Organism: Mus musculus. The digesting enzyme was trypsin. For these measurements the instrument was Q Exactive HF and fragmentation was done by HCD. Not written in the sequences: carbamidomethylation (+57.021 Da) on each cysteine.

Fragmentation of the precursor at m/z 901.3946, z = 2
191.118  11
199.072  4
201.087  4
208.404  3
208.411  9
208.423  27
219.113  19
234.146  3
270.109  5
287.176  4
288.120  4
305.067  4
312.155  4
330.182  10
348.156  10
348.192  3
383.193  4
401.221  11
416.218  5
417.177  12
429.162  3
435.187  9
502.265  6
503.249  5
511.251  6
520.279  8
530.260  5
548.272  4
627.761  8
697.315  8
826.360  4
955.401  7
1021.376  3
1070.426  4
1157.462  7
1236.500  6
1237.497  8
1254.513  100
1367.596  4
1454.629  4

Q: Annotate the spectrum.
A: 1254.513 (y11) | 219.113 (b2) | 417.177 (b4-H2O) | 191.118 (a2) | 348.156 (b3) | 435.187 (b4) | 1237.497 (y11-NH3) | 627.761 (y11++) | 520.279 (a5) | 697.315 (y6) | 1157.462 (y10) | 955.401 (y8) | 1236.500 (y11-H2O) | 511.251 (y4) | 270.109 (internal-AES-H2O) | 530.260 (b5-H2O) | 1454.629 (y13) | 1070.426 (y9) | 288.120 (internal-AES) | 1367.596 (y12) | 826.360 (y7) | 201.087 (internal-AE) | 548.272 (b5) | 429.162 (internal-PSDE) | 234.146 (y2)

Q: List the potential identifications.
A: {"FAESLPSDEEGENYSK": 0.99}

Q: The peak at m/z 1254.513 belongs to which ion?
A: At m/z 1254.513: y11, corresponding to the last 11 residues (PSDEEGENYSK), charge 1+.